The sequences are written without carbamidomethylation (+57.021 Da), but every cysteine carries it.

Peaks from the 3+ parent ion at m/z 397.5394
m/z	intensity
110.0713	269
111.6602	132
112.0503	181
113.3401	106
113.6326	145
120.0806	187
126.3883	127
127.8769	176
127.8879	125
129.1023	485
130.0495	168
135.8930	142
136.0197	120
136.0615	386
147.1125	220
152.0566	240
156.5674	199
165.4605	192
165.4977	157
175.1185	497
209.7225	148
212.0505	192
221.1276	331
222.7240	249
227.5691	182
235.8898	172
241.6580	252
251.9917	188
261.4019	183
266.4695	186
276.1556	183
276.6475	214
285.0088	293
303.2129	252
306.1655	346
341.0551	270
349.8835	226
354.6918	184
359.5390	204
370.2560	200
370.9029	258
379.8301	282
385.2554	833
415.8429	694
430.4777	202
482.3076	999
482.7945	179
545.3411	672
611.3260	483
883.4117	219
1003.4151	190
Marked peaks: y1 (175.1185); y3 (385.2554); y4 (482.3076); y4(2+) (241.6580); b1 (130.0495); b5-98 (611.3260); b5-98(2+) (306.1655); b6-98(2+) (354.6918)
Matches:
#1 [+42.0106]-SKRNT[+79.9663]PPLR 0.70
#2 [+42.0106]-S[+79.9663]KRNTPPLR 0.30
Observed mass: 1189.596 Da

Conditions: Species listed for the study: Saccharomyces cerevisiae and Homo sapiens. Experimental condition: extract: phosphopeptides (Fe(III)-IMAC enrichment). The peptides were measured on Orbitrap Fusion Lumos.